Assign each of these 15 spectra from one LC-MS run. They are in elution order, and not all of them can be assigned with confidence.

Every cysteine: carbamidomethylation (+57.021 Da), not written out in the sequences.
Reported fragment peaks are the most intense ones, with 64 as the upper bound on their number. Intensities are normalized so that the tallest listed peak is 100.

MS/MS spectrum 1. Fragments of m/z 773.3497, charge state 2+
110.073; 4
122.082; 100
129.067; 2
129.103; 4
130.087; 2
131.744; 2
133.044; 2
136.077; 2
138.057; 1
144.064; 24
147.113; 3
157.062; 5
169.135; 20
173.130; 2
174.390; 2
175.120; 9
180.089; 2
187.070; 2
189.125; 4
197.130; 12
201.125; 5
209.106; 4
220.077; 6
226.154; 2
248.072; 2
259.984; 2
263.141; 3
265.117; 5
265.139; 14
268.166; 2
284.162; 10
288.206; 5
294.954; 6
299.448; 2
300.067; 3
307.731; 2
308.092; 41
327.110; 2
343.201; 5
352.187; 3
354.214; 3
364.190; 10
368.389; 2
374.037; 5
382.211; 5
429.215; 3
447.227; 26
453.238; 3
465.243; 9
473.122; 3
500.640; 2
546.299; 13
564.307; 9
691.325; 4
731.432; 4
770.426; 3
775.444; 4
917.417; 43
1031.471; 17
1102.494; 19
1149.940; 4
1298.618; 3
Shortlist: {"CSPVANPENCEIR": "firm, 99%"}
Chemical formula: C61H100N20O23S2; Calculated mass: 1544.6712 Da; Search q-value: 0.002; Taxon: Ixodes scapularis; Measured neutral mass: 1544.685 Da
Peak labels:
a1 133.044
y1 175.120
a2 220.077
b2 248.072
internal-PVA 268.166
internal-SPV 284.162
y2 288.206
b3-H2O 327.110
internal-PVAN 382.211
y5 691.325
y7 917.417
y8 1031.471
y9 1102.494
y11 1298.618

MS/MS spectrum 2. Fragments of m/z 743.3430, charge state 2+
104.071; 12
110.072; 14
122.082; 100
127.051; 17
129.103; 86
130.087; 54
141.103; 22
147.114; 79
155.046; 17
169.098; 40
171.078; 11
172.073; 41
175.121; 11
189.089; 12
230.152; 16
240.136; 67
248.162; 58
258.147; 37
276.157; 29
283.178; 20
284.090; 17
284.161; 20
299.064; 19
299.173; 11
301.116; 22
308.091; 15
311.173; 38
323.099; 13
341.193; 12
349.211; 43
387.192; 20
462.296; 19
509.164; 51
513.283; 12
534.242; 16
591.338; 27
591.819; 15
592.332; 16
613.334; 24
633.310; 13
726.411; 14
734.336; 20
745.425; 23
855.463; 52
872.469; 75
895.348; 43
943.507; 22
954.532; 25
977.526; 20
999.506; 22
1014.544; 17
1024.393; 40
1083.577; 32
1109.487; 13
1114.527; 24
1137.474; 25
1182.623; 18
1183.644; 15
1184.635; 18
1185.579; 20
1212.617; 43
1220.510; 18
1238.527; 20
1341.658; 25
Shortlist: {"GNEADGTIDEITTK with a sodium ion in place of a proton (+21.982 Da) (unlocalised)": "good, 90%"}
Measured neutral mass: 1484.671 Da
Peak labels:
y1-H2O 129.103
y1-NH3 130.087
y1 147.114
b2-NH3 155.046
b2 172.073
y2-H2O 230.152
y2 248.162
b3-NH3 284.090
b3 301.116
y3 349.211
internal-DGTI 387.192
y4 462.296
y5 591.338
prec-H2O 2+ 734.336
b9 895.348
y9 999.506
b10 1024.393
a11 1109.487
y10 1114.527
b11 1137.474
y11 1185.579
b12-H2O 1220.510
b12 1238.527

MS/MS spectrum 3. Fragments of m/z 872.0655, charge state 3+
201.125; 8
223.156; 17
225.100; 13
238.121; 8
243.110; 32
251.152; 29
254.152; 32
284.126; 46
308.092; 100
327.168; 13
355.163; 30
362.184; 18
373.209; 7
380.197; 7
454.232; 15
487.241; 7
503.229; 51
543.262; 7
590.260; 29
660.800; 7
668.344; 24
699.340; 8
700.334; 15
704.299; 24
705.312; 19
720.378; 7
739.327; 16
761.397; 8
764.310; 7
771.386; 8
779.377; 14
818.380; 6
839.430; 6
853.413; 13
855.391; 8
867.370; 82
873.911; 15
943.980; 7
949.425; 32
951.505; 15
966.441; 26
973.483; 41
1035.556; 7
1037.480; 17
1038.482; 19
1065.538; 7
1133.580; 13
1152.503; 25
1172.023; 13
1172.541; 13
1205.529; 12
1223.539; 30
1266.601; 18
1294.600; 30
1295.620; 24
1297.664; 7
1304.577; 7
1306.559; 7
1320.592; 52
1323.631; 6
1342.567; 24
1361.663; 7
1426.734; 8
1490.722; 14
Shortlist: {"ATVTTNEPGTAASAPADAVYNSPYSH, carrying a sodium ion in place of a proton (+21.982 Da) at an undetermined site": "good, 90%"}
Taxon: Ixodes scapularis; Measured neutral mass: 2613.175 Da
Peak labels:
internal-TV 201.125
y2-H2O 225.100
y2 243.110
b3-H2O 254.152
internal-PAD 284.126
internal-PGTA 327.168
internal-APAD 355.163
b4 373.209
internal-PADAV 454.232
y4 503.229
y5 590.260
y12 2+ 660.800
y6 704.299
b7 739.327
b8-H2O 818.380
y7 867.370
y8-NH3 949.425
y8 966.441
y9 1037.480
y9 iso1 1038.482
y10 1152.503
y23 2+ 1172.023
b13-H2O 1205.529
a14 1266.601
b14 1294.600
y12 1320.592

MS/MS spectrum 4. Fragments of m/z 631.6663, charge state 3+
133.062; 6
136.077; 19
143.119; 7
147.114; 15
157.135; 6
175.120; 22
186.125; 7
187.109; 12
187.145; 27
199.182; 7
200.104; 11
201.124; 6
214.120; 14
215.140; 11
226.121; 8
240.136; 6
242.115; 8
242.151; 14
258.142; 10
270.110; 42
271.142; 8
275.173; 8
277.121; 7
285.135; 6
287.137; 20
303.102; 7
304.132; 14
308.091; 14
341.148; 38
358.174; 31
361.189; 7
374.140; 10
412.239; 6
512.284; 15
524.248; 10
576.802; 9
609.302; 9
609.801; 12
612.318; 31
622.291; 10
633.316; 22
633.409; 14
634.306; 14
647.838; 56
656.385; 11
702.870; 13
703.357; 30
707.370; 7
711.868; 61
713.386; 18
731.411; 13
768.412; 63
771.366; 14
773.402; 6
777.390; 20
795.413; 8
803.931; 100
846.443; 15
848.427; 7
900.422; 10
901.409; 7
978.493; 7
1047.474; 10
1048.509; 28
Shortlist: {"DK[+43.0058]ALQAAEAEVAAHNRR": "fair, 75%", "[+43.0058]-DKALQAAEAEVAAHNRR": "speculative, 15%"}
The site of the modification is ambiguous.
Taxon: Ixodes scapularis; Measured neutral mass: 1891.977 Da
Peak labels, assuming the first:
y1 175.120
internal-QA 200.104
internal-LQ 242.151
b2-NH3 270.110
internal-QAA 271.142
b2 287.137
b3-NH3 341.148
b3 358.174
y7 2+ 412.239
y9 2+ 512.284
y10 2+ 576.802
y11 2+ 612.318
y12 2+ 647.838
y13-H2O 2+ 702.870
y13-NH3 2+ 703.357
y6-NH3 707.370
y13 2+ 711.868
y14 2+ 768.412
y15-NH3 2+ 795.413
y15 2+ 803.931

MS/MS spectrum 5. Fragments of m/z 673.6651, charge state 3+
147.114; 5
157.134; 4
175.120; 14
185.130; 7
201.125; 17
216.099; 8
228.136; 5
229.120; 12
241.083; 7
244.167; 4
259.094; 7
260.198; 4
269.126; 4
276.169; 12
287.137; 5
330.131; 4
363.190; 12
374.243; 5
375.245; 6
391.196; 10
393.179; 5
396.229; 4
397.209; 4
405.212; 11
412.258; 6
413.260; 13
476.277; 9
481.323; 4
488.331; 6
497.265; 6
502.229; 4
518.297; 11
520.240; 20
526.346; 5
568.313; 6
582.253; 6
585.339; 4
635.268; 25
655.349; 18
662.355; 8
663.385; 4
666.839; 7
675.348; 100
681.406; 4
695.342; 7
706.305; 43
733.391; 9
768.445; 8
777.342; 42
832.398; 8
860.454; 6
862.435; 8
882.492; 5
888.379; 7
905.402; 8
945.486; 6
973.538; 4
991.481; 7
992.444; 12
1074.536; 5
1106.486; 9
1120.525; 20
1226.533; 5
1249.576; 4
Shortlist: {"IATQK[+43.0058]LEEASQAADESER": "good, 90%"}
Chemical formula: C81H135N25O35; Calculated mass: 2017.9552 Da; Measured neutral mass: 2017.973 Da
Peak labels:
a2 157.134
y1 175.120
b2 185.130
y2-NH3 287.137
internal-EEA 330.131
y3 391.196
b4-H2O 396.229
b4-NH3 397.209
y4-H2O 502.229
y4 520.240
b5-NH3 568.313
b5 585.339
y5 635.268
y6 706.305
y7 777.342
y8-NH3 888.379
y8 905.402

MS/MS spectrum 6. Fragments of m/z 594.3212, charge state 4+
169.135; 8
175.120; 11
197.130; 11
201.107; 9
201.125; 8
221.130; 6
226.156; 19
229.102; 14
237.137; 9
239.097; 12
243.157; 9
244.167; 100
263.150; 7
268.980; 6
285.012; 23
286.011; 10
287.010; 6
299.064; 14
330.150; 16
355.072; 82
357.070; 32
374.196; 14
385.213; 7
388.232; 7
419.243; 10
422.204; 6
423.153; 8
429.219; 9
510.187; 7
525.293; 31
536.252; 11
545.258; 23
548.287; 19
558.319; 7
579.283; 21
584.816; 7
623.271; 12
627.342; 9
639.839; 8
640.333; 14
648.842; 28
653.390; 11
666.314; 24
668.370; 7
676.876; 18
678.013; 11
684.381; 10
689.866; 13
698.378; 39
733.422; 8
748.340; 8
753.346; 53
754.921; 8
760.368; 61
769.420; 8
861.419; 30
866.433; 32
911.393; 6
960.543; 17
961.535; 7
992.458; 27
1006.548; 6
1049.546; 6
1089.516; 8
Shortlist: {"FAK[+43.0058]PLDHTKSQVILSSGYDPK": "speculative, 20%", "FAKPLDHTK[+43.0058]SQVILSSGYDPK": "speculative, 10%", "[+43.0058]-FAKPLDHTKSQVILSSGYDPK": "speculative, 10%"}
The site of the modification is ambiguous.
Measured neutral mass: 2373.256 Da
Peak labels, assuming the first:
y2-H2O 226.156
y2 244.167
internal-SGYD 423.153
y5 579.283
b10 2+ 584.816
b11-H2O 2+ 639.839
b11-NH3 2+ 640.333
b11 2+ 648.842
y6 666.314
b12-NH3 2+ 689.866
b12 2+ 698.378
y7 753.346
b13 2+ 754.921
y8 866.433

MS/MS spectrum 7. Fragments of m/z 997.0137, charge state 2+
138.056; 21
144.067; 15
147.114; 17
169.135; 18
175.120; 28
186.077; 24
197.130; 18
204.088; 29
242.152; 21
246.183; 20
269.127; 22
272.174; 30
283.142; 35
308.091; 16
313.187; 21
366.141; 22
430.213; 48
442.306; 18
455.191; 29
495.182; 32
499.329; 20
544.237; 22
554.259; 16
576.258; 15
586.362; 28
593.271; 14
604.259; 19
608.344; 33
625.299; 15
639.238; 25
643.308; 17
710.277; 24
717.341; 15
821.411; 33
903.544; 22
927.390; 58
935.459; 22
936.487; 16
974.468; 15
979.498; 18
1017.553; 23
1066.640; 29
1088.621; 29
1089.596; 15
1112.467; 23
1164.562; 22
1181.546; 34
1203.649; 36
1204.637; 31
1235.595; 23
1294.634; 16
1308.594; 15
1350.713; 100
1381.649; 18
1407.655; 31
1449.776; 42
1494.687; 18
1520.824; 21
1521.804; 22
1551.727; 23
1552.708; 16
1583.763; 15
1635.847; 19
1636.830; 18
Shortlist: {"AGASADAVFDANPVVSGPVVK, carrying a sodium ion in place of a proton (+21.982 Da) at an undetermined site": "good, 90%"}
Taxon: Ixodes scapularis; Measured neutral mass: 1992.013 Da
Peak labels:
y1 147.114
y2 246.183
b4-H2O 269.127
internal-ANP 283.142
y4 442.306
b6-H2O 455.191
y5 499.329
b7 544.237
y6 586.362
b8-H2O 625.299
b8 643.308
b10 927.390
y11 1066.640
b12 1112.467
y12 1203.649
b14 1308.594
y13 1350.713
b15 1407.655
y14 1449.776
b16 1494.687
y15 1520.824
b17 1551.727
y16 1635.847

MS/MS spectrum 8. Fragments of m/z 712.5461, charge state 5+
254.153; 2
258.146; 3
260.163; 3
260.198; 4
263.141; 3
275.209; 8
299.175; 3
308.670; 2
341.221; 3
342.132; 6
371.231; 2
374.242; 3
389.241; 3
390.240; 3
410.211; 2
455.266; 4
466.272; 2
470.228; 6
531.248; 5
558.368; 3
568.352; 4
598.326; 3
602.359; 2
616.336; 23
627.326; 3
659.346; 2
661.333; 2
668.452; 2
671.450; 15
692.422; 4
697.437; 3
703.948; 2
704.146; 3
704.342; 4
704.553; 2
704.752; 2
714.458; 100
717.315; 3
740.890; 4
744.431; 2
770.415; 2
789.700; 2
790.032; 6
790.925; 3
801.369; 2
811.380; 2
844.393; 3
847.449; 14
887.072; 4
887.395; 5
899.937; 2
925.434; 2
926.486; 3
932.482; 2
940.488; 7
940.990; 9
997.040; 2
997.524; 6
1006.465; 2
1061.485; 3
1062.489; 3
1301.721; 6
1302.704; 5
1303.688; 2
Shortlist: {"TDKEQDEGFCK[+43.0058]PSIVSHFFNYEIKPEDKK": "speculative, 25%", "TDK[+43.0058]EQDEGFCKPSIVSHFFNYEIKPEDKK": "speculative, 5%"}
The site of the modification is ambiguous.
Measured neutral mass: 3557.694 Da
Peak labels, assuming the first:
y2 275.209
y5 2+ 308.670
y3 390.240
y5-H2O 598.326
y5 616.336
b6 717.315
y6 744.431
y12-H2O 2+ 770.415
y15-NH3 2+ 932.482
y15 2+ 940.990
y16 2+ 997.524

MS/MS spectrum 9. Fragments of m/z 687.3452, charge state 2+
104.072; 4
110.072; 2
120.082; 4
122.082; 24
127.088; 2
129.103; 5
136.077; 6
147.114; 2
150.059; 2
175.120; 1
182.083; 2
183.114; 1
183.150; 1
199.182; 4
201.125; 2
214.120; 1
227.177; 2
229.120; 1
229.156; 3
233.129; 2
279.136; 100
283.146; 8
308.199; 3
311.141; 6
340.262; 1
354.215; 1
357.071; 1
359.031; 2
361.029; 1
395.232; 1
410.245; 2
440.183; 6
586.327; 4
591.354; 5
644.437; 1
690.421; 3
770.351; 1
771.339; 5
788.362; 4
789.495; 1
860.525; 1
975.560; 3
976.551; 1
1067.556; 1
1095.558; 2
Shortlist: {"GPAGVENYPPIPY": "fair, 65%"}
Measured neutral mass: 1372.676 Da
Peak labels:
a2 127.088
Imm-Y 136.077
y1 182.083
internal-VE-CO 201.125
internal-VE 229.120
y2 279.136
internal-PPI 308.199
y5 586.327
b8-H2O 770.351
b8-NH3 771.339
b8 788.362
a11 1067.556
b11 1095.558

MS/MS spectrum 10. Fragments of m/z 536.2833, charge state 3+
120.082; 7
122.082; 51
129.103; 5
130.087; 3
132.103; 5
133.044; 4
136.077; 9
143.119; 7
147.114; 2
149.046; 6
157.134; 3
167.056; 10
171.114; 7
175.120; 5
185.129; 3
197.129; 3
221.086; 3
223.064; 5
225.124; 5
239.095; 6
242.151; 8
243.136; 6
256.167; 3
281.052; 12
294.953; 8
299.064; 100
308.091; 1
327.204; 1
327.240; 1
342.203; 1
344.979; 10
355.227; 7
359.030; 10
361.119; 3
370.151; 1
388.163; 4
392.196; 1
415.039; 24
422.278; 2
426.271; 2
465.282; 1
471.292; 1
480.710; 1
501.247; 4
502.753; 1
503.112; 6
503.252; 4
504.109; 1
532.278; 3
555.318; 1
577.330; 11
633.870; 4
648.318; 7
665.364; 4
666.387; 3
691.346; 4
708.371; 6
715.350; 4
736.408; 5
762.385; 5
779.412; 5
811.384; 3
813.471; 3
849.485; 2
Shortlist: {"VAALAECIANEFK[+43.0058]K": "tentative, 40%"}
Measured neutral mass: 1605.828 Da
Peak labels:
Imm-F 120.082
y1-H2O 129.103
y1-NH3 130.087
Imm-C(cam) 133.044
a2 143.119
y1 147.114
b2 171.114
b3 242.151
b5 426.271
y3 465.282
b6 555.318
y5-NH3 691.346
y5 708.371
b7 715.350
y6-NH3 762.385
y6 779.412

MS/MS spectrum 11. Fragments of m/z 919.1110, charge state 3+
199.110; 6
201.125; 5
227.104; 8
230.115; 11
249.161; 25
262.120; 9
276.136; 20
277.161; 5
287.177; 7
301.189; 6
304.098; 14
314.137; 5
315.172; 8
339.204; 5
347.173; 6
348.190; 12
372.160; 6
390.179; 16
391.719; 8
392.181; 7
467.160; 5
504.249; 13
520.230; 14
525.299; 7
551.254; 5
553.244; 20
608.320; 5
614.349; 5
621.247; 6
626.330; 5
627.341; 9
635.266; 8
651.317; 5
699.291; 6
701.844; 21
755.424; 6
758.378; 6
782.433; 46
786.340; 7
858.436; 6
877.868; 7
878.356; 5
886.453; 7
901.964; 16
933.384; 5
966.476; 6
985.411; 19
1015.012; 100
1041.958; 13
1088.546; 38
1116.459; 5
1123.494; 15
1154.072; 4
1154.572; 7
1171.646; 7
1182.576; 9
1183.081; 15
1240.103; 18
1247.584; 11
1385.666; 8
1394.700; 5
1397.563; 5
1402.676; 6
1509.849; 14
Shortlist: {"YLDGMFPESSLLPSSAYN[+0.9840]GAPRPER": "good, 90%"}
Chemical formula: C122H183N31O40S; Calculated mass: 2754.2959 Da; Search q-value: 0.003; Taxon: Ixodes scapularis; Measured neutral mass: 2754.311 Da
Peak labels:
internal-PE-CO 199.110
internal-SL 201.125
internal-PE 227.104
a2 249.161
b2 277.161
internal-DGM 304.098
internal-PES 314.137
y7 2+ 391.719
b3 392.181
internal-PESSLL 627.341
y13 2+ 701.844
y14 2+ 758.378
y7 782.433
y16 2+ 858.436
y17 2+ 901.964
y18 2+ 966.476
y19 2+ 1015.012
y20 2+ 1088.546
y21 2+ 1154.072
y21 2+ iso1 1154.572
y22 2+ 1182.576
y22 2+ iso1 1183.081
y23 2+ 1240.103
y13-NH3 1385.666
y13 1402.676

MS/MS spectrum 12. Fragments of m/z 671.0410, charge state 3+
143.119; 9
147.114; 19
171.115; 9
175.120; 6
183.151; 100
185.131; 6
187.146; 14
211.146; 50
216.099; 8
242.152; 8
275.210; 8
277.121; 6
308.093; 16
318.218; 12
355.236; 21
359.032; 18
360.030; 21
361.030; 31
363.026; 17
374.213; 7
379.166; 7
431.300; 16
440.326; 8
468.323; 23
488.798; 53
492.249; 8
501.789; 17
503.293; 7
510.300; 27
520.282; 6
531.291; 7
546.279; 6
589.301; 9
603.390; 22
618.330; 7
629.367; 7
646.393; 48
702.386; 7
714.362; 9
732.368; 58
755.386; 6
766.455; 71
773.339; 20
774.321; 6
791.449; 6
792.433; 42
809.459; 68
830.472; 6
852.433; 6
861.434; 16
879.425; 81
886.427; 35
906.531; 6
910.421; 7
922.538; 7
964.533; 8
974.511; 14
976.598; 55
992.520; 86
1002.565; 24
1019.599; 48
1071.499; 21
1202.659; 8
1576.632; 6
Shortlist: {"KMTLEEFLPIYSQIK[+43.0058]K": "good, 90%"}
Chemical formula: C93H151N21O26S; Calculated mass: 2010.0860 Da; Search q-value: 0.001; Measured neutral mass: 2010.101 Da
Peak labels:
y1 147.114
internal-LP-CO 183.151
internal-LP 211.146
internal-SQ 216.099
internal-QI 242.152
internal-EF 277.121
y2 318.218
internal-PIY 374.213
internal-YSQ 379.166
y3 431.300
internal-IYSQ 492.249
y8-NH3 2+ 501.789
y8 2+ 510.300
internal-PIYSQ 589.301
y5-NH3 629.367
y5 646.393
internal-PIYSQI 702.386
b6-H2O 714.362
b6 732.368
y6-H2O 791.449
y6-NH3 792.433
y6 809.459
b7-H2O 861.434
b7 879.425
y7 922.538
b8-H2O 974.511
b8 992.520
y8-NH3 1002.565
y8 1019.599
b10 1202.659

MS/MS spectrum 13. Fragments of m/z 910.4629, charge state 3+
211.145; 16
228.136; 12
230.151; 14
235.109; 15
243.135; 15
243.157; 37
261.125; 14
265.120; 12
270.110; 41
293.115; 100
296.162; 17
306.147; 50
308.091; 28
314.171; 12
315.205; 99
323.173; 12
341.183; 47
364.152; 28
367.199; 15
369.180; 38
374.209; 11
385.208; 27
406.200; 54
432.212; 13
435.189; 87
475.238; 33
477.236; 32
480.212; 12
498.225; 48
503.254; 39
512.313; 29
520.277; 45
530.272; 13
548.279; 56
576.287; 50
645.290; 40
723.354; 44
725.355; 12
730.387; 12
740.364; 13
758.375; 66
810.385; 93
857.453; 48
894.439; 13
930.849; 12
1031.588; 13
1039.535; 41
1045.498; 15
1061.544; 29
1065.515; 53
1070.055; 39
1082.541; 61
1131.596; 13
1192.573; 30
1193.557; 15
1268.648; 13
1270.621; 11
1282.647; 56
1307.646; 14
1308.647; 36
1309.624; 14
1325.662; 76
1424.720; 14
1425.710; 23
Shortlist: {"AAYELPDGVEFLVGSVK[+43.0058]TSFTCPAK": "good, 90%"}
Chemical formula: C123H189N29O39S; Calculated mass: 2728.3418 Da; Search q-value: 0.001; Taxon: Ixodes scapularis; Measured neutral mass: 2728.367 Da
Peak labels:
internal-PDG 270.110
b3 306.147
y3 315.205
internal-AYE 364.152
internal-PDGV 369.180
internal-YEL 406.200
b4 435.189
y4 475.238
internal-AYEL 477.236
internal-PDGVE 498.225
internal-YELP 503.254
b5-H2O 530.272
b5 548.279
y5 576.287
internal-PDGVEF 645.290
y6 723.354
y7 810.385
b10 1045.498
y9-NH3 1065.515
y9 1082.541
b11 1192.573
y11 1268.648
y12-H2O 1307.646
y12-NH3 1308.647
y12 1325.662
y13 1424.720

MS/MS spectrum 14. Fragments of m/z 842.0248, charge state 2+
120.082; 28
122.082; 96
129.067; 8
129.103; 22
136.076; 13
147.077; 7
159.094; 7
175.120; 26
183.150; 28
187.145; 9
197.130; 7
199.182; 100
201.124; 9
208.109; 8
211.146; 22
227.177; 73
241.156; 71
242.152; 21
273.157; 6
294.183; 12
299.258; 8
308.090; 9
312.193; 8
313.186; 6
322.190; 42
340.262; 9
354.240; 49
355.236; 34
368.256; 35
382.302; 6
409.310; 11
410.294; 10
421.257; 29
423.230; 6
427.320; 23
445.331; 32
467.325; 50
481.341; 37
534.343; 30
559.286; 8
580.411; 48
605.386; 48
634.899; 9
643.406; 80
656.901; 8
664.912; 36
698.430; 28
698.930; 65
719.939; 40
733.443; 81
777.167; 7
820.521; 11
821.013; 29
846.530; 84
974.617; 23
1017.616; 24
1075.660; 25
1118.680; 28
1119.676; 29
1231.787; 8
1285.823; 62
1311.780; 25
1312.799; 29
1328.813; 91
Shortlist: {"LLQPLTK[+43.0058]LQALVFR": "good, 90%"}
Chemical formula: C79H135N21O19; Calculated mass: 1682.0243 Da; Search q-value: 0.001; Measured neutral mass: 1682.035 Da
Peak labels:
Imm-F 120.082
y1 175.120
internal-PL-CO 183.150
a2 199.182
internal-PL 211.146
b2 227.177
internal-LQ 242.152
internal-TK[+43.0058] 273.157
internal-PLT-H2O 294.183
internal-PLT 312.193
y2 322.190
b3 355.236
y3 421.257
y4 534.343
y5 605.386
y11 2+ 664.912
y12-H2O 2+ 719.939
y6 733.443
y7 846.530
y8 1017.616
y9 1118.680
y9 iso1 1119.676
y11-NH3 1311.780
y11 1328.813

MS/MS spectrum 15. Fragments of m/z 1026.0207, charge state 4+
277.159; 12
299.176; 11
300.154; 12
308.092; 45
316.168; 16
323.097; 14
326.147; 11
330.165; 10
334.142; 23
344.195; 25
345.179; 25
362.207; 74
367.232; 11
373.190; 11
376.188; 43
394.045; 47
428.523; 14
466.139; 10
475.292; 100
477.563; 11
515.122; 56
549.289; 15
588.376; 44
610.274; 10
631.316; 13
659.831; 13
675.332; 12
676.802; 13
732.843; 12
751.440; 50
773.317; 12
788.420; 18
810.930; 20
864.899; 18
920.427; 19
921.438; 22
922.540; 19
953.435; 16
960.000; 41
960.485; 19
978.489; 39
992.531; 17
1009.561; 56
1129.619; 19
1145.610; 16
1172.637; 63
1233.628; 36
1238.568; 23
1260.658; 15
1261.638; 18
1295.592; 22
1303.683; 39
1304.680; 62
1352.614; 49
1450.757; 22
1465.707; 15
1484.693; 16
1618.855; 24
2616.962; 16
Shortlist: {"FVEPGSEEYKEVFADLLSVAGTNPAFMYSK[+43.0058]YLIQSK": "tentative, 40%"}
Measured neutral mass: 4100.054 Da
Peak labels:
internal-YL 277.159
internal-PAF 316.168
internal-FAD 334.142
y3-H2O 344.195
y3-NH3 345.179
y3 362.207
b3 376.188
y4 475.292
y5 588.376
internal-PAFMY 610.274
y6 751.440
y7 922.540
y8 1009.561
y9 1172.637
b11 1295.592
y10 1303.683
y10 iso1 1304.680
y11 1450.757
y13 1618.855

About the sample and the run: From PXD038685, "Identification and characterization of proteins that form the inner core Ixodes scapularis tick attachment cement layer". The study covers Ixodes scapularis and Oryctolagus cuniculus. Proteins were proteolysed with trypsin. Spectra were acquired on Q Exactive HF.